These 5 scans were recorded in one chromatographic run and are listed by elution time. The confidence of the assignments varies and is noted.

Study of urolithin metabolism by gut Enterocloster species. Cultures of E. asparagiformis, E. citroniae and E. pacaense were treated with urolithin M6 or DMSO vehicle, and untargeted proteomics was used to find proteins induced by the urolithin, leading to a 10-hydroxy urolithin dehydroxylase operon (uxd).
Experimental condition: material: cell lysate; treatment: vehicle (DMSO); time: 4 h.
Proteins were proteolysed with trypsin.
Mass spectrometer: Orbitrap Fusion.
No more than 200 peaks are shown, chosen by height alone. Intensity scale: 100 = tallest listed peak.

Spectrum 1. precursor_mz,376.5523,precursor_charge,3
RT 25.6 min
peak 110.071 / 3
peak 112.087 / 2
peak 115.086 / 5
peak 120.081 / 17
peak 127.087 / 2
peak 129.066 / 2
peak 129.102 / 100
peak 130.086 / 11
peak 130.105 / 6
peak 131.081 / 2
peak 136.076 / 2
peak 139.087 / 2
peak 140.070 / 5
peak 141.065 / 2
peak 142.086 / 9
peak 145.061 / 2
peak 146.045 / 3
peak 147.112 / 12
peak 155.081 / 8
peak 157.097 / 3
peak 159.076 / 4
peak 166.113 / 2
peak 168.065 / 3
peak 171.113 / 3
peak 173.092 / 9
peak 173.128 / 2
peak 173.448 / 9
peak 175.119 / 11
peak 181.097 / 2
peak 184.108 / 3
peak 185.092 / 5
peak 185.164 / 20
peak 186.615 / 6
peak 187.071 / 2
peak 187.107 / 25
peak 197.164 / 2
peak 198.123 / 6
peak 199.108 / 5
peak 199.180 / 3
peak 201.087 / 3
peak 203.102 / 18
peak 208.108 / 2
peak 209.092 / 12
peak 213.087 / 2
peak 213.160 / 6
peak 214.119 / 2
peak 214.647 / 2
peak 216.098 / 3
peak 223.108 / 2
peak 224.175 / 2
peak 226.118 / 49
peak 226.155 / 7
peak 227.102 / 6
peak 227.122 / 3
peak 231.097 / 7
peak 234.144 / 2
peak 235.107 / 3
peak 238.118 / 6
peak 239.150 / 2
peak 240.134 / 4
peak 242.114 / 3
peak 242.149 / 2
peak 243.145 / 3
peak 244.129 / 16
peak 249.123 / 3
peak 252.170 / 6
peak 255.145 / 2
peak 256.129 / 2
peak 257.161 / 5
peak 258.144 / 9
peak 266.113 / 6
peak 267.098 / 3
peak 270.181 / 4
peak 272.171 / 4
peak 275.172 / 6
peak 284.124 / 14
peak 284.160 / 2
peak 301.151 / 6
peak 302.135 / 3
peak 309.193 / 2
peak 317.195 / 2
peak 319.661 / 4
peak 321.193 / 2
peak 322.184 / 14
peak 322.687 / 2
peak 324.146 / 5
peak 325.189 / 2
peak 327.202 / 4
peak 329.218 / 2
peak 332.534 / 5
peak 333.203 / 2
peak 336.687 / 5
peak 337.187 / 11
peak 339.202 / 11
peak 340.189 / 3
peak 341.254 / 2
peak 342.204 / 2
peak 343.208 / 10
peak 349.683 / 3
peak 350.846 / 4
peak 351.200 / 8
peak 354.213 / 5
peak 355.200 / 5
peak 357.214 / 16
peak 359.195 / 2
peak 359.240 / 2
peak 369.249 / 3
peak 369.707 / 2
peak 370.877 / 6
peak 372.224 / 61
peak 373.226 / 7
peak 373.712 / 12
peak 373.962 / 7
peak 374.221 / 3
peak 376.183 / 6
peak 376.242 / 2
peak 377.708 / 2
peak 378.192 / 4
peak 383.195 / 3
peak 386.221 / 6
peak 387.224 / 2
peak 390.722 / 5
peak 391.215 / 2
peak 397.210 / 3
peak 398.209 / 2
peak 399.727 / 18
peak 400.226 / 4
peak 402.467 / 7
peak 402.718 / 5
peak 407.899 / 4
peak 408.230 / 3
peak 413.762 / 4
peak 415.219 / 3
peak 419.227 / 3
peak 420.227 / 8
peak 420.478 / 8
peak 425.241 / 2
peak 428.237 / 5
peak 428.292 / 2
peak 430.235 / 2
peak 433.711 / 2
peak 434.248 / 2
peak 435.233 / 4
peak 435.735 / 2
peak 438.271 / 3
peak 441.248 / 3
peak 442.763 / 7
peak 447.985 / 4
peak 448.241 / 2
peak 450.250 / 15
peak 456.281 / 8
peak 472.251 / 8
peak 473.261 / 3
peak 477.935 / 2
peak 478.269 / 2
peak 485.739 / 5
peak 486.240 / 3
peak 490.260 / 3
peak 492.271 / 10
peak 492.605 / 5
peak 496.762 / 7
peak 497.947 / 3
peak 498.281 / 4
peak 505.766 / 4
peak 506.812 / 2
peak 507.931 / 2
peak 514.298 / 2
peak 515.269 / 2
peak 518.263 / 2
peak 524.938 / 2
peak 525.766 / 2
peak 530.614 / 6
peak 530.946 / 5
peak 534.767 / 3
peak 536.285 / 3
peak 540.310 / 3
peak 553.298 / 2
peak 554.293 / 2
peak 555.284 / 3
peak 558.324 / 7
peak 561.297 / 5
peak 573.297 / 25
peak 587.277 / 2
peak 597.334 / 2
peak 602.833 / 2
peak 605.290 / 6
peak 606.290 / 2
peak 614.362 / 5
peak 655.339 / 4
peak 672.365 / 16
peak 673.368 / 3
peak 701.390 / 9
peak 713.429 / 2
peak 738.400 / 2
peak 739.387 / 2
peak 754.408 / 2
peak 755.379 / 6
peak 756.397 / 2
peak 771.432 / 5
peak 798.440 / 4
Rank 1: DKLVNK(cm)PQK
Conf.: 75%
Marked peaks: y_1-H2O 129.102, y_1-NH3 130.086, y_1-H2O M+1 130.105, y_1 147.112, y_3 2+ 186.615, b_2-H2O 226.118, b_2-NH3 227.102, b_2-H2O M+1 227.122, b_2 244.129, y_2-H2O 257.161, y_2-NH3 258.144, y_2 275.172, int(LVN) 327.202, a_3 329.218, y_5 2+ 336.687, b_3-H2O 339.202, b_3-NH3 340.189, int(KLV) 341.254, y_3-H2O 354.213, y_3-NH3 355.200, b_3 357.214, b_6-H2O 2+ 369.707, parent-NH3 3+ 370.877, y_3 372.224, y_3 M+1 373.226, y_6 2+ 386.221, y_7-NH3 2+ 434.248, b_4-H2O 438.271, y_7 2+ 442.763, b_4 456.281, y_8 2+ 506.812, y_4-H2O 540.310, b_5-NH3 553.298, y_4 558.324, y_5-NH3 655.339, y_5 672.365, y_5 M+1 673.368, y_6-NH3 754.408, y_6 771.432

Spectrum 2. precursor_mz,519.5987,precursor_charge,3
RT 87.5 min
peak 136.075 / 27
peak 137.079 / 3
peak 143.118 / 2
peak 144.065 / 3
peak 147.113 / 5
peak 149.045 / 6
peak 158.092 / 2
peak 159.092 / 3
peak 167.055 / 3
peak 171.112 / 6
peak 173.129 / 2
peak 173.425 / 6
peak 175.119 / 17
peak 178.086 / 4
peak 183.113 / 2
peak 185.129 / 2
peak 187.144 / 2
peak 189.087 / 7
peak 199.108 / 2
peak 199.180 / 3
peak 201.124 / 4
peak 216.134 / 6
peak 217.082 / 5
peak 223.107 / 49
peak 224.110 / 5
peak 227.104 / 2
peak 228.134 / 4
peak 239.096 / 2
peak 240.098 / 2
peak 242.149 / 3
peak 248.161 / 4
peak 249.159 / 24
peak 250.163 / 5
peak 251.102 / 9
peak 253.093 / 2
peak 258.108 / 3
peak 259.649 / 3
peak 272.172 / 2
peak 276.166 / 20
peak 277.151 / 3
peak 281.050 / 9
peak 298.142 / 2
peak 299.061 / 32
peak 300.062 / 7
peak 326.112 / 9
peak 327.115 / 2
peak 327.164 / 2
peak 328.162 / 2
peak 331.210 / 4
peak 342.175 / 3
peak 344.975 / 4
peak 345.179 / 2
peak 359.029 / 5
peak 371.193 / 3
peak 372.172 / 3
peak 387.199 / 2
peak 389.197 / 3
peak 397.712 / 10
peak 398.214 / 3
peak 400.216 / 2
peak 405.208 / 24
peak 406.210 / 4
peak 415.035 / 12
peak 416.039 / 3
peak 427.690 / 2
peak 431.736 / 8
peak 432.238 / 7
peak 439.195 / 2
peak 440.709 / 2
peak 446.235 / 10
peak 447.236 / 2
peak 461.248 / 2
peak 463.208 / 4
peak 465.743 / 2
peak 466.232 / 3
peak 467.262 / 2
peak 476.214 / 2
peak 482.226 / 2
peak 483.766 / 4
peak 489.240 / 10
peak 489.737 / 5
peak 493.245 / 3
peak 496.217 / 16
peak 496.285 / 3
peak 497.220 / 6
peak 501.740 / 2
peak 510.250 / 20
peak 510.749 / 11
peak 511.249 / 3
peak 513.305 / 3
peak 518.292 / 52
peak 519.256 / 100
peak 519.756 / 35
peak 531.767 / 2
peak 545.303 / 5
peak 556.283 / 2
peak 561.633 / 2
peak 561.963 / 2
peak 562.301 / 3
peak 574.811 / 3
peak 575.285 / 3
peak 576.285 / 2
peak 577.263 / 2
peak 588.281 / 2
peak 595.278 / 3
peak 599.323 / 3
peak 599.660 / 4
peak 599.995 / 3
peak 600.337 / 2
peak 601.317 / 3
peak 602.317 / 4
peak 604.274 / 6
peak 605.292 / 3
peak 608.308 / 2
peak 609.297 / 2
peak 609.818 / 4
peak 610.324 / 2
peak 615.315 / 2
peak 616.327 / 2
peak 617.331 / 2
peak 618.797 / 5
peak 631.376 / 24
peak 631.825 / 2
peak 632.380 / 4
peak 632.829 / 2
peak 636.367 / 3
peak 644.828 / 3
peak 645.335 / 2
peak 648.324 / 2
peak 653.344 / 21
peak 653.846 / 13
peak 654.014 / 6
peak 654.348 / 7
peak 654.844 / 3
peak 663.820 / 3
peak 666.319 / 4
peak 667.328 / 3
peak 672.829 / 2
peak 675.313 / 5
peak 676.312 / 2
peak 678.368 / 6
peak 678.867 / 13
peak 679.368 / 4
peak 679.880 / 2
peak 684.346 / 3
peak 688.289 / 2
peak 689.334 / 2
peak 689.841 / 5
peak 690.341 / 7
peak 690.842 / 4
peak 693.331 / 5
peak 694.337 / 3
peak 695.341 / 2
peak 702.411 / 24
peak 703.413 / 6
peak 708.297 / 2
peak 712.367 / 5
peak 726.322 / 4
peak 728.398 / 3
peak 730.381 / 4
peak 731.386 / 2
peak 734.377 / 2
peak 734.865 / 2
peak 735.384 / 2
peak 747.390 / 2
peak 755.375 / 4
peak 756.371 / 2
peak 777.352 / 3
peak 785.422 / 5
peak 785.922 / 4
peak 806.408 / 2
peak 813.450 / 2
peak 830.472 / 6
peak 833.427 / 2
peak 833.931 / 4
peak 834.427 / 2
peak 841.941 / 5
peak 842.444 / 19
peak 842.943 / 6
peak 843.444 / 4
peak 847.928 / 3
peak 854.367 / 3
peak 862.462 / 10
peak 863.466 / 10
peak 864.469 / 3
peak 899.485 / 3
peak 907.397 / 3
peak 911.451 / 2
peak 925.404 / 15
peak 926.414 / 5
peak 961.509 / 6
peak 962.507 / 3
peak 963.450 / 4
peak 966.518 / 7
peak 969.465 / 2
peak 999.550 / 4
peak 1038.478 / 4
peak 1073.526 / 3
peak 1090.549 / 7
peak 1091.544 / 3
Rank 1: SYSKEMQALIETR via the M+1 peak
Conf.: 99%
Matched intensity: 30%
Protein match: Amidohydrolase (CLOSTASPAR_05263, C0D7L6)
Species: [Clostridium] asparagiforme
Marked peaks: imm Y 136.075, imm Y M+1 137.079, y_1-NH3 158.092, y_1 175.119, a_2 223.107, a_2 M+1 224.110, b_2 251.102, y_4 2+ 259.649, y_2 276.166, b_5 2+ 298.142, int(SKE-H2O) 327.164, int(SKE) 345.179, y_3-H2O 387.199, y_3 405.208, y_3 M+1 406.210, b_7 2+ 427.690, b_8 2+ 463.208, b_4 466.232, int(SKEM) 476.214, b_5-H2O 577.263, b_5 595.278, y_10-NH3 2+ 601.317, y_5 631.376, y_5 M+1 632.380, y_11-NH3 2+ 644.828, y_11-NH3 2+ M+1 645.335, y_11 2+ 653.344, y_11 2+ M+1 653.846, y_11 2+ M+2 654.348, y_11 2+ M+3 654.844, y_6 702.411, y_6 M+1 703.413, b_6-H2O 708.297, b_6 726.322, y_12 2+ 734.865, y_7-NH3 813.450, y_7 830.472, b_7 854.367, b_8-H2O 907.397, b_8 925.404, b_8 M+1 926.414, y_8 961.509, y_8 M+1 962.507, b_9 1038.478, y_9-NH3 1073.526, y_9 1090.549, y_9 M+1 1091.544

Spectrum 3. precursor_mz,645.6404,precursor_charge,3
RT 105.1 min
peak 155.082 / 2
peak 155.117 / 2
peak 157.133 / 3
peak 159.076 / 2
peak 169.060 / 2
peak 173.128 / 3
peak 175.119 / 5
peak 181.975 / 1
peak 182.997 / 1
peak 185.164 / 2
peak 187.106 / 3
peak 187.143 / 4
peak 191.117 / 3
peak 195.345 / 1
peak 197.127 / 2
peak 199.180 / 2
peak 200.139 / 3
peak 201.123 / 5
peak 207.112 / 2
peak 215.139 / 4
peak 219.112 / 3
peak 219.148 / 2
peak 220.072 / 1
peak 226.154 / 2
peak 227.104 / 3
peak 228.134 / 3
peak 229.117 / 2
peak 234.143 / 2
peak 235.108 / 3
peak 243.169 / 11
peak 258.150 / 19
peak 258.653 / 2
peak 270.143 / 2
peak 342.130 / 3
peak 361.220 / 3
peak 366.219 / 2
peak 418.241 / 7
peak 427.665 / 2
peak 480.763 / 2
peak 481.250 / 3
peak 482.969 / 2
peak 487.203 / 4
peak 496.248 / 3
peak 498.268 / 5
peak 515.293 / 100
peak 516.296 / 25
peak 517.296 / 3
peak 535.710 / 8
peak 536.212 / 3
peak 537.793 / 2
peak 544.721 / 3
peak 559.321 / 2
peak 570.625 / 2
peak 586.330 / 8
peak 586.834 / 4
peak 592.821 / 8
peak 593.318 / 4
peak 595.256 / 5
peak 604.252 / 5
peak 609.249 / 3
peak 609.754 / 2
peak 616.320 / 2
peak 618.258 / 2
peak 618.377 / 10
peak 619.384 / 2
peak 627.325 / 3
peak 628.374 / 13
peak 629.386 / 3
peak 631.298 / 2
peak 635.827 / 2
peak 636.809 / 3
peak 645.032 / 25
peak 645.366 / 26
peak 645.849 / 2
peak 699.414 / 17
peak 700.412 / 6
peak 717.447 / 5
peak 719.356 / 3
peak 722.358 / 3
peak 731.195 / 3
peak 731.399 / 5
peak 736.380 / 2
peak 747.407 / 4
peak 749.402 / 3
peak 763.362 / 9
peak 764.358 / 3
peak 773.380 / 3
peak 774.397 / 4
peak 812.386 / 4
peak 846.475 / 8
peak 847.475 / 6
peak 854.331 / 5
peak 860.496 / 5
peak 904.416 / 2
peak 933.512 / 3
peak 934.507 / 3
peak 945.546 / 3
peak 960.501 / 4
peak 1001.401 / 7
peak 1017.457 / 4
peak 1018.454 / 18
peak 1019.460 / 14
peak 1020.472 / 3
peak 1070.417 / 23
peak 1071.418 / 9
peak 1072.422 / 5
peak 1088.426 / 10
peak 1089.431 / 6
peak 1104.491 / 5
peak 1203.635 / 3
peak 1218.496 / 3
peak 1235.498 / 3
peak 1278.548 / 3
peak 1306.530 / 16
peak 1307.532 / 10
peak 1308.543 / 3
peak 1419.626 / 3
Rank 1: VQSHGDDDFSFAIPGVSR via the M+1 peak
Conf.: 99%
Matched intensity: 54%
Marked peaks: int(PG) 155.082, y_1 175.119, int(VS) 187.106, int(FA-CO) 191.117, a_2 200.139, int(FS-CO) 207.112, int(FA) 219.112, b_2 228.134, int(FS) 235.108, y_5 2+ 258.150, y_5 2+ M+1 258.653, y_3 361.220, y_4 418.241, b_8 2+ 427.665, y_5-NH3 498.268, y_5 515.293, y_5 M+1 516.296, y_5 M+2 517.296, b_10-H2O 2+ 535.710, b_10-H2O 2+ M+1 536.212, b_10 2+ 544.721, b_11-H2O 2+ 609.249, b_11-H2O 2+ M+1 609.754, b_11 2+ 618.258, y_6 628.374, y_7 699.414, y_7 M+1 700.412, y_8 846.475, y_8 M+1 847.475, b_8 854.331, y_9 933.512, y_9 M+1 934.507, b_9 1001.401, b_10-H2O 1070.417, b_10-H2O M+1 1071.418, b_10-H2O M+2 1072.422, b_10 1088.426, b_10 M+1 1089.431, b_11 1235.498, b_12 1306.530, b_12 M+1 1307.532, b_12 M+2 1308.543, b_13 1419.626

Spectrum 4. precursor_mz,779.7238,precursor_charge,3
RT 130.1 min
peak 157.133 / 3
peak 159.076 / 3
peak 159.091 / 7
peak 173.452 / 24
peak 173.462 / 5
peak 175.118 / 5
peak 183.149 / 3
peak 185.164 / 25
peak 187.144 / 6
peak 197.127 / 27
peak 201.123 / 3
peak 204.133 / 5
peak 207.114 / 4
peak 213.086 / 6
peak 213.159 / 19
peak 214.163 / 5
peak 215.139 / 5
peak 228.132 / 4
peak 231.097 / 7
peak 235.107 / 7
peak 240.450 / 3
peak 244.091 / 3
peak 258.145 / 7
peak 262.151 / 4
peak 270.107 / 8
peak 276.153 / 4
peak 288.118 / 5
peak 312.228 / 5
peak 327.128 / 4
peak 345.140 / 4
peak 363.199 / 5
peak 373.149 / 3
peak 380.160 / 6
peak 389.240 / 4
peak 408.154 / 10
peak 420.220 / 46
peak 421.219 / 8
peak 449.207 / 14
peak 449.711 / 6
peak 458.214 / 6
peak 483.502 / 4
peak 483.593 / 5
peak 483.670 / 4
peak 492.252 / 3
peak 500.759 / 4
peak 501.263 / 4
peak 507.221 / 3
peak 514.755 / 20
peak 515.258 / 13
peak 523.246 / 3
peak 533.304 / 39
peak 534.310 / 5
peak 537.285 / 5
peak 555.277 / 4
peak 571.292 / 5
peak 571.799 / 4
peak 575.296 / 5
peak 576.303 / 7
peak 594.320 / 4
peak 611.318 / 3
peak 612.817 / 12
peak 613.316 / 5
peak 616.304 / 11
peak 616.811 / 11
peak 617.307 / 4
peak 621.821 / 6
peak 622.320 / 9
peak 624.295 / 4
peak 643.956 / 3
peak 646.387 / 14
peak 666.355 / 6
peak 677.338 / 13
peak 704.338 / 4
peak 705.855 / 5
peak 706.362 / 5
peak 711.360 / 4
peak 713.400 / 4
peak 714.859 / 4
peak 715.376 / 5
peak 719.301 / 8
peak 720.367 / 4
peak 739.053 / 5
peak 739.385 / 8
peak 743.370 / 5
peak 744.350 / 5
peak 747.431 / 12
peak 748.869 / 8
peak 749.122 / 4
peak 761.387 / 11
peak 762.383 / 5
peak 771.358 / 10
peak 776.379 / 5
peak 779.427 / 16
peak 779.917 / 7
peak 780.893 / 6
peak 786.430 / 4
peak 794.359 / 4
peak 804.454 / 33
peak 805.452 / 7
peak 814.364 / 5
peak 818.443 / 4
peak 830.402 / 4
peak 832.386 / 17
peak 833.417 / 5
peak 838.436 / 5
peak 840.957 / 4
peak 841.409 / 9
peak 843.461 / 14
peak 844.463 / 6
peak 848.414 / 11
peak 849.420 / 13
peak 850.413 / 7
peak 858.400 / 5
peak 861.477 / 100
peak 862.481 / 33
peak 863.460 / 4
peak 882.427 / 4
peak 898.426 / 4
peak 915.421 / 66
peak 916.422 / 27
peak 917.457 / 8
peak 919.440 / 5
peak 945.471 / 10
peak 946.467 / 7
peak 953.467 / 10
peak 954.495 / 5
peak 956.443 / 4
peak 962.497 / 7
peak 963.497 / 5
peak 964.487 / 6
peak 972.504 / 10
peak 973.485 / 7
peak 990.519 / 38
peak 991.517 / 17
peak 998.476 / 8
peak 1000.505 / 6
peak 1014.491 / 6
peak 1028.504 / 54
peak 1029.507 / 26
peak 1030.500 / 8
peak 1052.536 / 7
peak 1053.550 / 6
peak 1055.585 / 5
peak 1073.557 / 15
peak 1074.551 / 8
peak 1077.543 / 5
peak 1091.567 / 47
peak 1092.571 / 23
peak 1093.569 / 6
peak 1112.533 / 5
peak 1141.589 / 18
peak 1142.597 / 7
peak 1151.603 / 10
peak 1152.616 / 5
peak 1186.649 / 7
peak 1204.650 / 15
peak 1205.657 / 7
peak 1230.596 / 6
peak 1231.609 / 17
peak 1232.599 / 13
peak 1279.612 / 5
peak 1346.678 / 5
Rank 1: IVVLDGYTENPGDLSWGELEK via the M+3 peak
Conf.: 90%
Matched intensity: 25%
Marked peaks: imm W 159.091, a_2 185.164, b_2 213.159, b_2 M+1 214.163, y_2-H2O 258.145, int(PGD) 270.107, y_2 276.153, b_3 312.228, int(TEN-H2O) 327.128, int(TEN) 345.140, int(WGE) 373.149, y_3 389.240, y_4-NH3 501.263, y_5 575.296, y_5 M+1 576.303, y_6-H2O 743.370, y_6-NH3 744.350, y_6 761.387, y_7-H2O 830.402, b_8-H2O 843.461, b_8-H2O M+1 844.463, y_7 848.414, y_7 M+1 849.420, b_8 861.477, b_8 M+1 862.481, b_9-H2O 972.504, b_9 990.519, b_9 M+1 991.517, y_11 1230.596, y_11 M+1 1231.609

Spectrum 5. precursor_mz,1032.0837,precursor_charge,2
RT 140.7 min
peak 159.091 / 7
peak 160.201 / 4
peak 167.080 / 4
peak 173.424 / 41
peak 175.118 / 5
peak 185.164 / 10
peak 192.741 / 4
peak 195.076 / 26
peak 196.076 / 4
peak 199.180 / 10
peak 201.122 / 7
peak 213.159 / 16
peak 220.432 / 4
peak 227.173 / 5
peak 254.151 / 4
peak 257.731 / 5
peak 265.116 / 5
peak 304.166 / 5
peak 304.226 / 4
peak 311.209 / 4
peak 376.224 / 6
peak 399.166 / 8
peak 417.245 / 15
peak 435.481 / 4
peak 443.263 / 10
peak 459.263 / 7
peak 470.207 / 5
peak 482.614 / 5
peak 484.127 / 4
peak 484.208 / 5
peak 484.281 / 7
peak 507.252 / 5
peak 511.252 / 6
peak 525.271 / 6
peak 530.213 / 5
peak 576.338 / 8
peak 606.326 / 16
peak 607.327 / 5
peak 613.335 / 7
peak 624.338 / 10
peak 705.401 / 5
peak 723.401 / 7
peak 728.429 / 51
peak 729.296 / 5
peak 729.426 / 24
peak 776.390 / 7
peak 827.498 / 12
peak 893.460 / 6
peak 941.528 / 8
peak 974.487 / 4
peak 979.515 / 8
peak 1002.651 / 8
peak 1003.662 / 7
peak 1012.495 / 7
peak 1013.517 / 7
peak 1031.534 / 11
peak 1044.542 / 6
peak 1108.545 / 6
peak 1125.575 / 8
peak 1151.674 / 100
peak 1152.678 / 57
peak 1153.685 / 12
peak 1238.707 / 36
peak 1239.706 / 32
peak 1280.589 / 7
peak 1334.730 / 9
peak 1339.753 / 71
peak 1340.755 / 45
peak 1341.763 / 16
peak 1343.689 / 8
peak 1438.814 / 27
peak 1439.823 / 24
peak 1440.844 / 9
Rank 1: LVFTYVTSPLNVPTIIER via the M+1 peak
Conf.: 99%
Matched intensity: 68%
Protein match: Solute-binding protein family 3/N-terminal domain-containing protein (CLOSTASPAR_01915, C0CY39)
Species: [Clostridium] asparagiforme
Marked peaks: y_1 175.118, a_2 185.164, int(II-CO) 199.180, int(VT) 201.122, b_2 213.159, int(II) 227.173, int(TY) 265.116, y_3 417.245, b_4-H2O 443.263, int(VFTY) 511.252, y_10 2+ 576.338, b_5-H2O 606.326, b_5-H2O M+1 607.327, b_5 624.338, b_6-H2O 705.401, b_6 723.401, y_6 728.429, y_6 M+1 729.426, y_7 827.498, y_8 941.528, y_10 1151.674, y_10 M+1 1152.678, y_10 M+2 1153.685, y_11 1238.707, y_11 M+1 1239.706, b_12 1334.730, y_12 1339.753, y_12 M+1 1340.755, y_12 M+2 1341.763, y_13 1438.814, y_13 M+1 1439.823